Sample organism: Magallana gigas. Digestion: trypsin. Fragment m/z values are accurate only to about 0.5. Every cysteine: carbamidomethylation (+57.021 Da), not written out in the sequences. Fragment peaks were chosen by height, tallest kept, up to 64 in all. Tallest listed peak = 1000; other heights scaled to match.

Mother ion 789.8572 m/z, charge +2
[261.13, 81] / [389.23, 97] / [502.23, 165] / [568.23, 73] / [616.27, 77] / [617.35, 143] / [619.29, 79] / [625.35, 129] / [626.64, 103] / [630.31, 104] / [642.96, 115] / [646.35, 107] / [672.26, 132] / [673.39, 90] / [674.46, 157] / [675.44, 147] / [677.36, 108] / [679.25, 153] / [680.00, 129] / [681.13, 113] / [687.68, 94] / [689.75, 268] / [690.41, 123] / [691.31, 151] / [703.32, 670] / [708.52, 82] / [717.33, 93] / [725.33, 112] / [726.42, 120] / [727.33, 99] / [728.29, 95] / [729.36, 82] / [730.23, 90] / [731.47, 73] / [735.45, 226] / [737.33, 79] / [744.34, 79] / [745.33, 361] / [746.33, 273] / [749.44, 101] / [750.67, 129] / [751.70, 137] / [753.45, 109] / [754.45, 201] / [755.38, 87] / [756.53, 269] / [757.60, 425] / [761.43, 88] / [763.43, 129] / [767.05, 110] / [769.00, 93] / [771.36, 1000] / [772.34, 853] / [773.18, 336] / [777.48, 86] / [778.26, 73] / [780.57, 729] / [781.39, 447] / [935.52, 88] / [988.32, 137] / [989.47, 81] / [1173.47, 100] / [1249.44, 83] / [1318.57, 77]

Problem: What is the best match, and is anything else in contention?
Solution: TVENM[Oxidation]NEDQLQNK, 99%

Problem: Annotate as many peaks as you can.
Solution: 261.13 (y2) | 389.23 (y3) | 502.23 (y4) | 568.23 (y9 2+) | 616.27 (y10-H2O 2+) | 625.35 (y10 2+) | 630.31 (y5) | 689.75 (y11 2+) | 745.33 (y6) | 780.57 (parent-H2O 2+) | 988.32 (y8) | 989.47 (y8 13C) | 1173.47 (b10-NH3) | 1249.44 (y10) | 1318.57 (b11)

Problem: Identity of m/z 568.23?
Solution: m/z 568.23 is y9 2+: the last 9 residues (MNEDQLQNK), charge 2+.

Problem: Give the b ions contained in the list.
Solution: b11.

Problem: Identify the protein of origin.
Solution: Outer dynein arm-docking complex subunit 4 (A0A8W8L5T0), residues 308 to 320 (not unique: other genes encoding it, 1).

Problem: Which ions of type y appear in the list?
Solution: y2, y3, y4, y5, y6, y8, y9, y10 and y11.